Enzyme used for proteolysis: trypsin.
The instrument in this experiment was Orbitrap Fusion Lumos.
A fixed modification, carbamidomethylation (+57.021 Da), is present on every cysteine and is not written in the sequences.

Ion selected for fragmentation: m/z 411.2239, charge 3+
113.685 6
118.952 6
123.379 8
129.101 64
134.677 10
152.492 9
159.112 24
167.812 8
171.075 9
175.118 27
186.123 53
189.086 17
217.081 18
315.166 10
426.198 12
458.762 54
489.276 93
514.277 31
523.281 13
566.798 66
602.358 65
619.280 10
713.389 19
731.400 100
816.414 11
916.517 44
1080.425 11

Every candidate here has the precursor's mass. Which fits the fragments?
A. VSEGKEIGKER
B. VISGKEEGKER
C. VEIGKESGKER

Chosen: A (VSEGKEIGKER).

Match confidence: 99%
Fragment ions: 731.40 is y6, 489.28 is y4, 566.80 is y10^2+, 602.36 is y5, 458.76 is y8^2+, 186.12 is int. GK, 916.52 is y8, 514.28 is y9-H2O^2+, 175.12 is y1, 159.11 is a2, 713.39 is y6-H2O, 217.08 is int. SE, 189.09 is int. SE-CO, 523.28 is y9^2+, 315.17 is int. EGK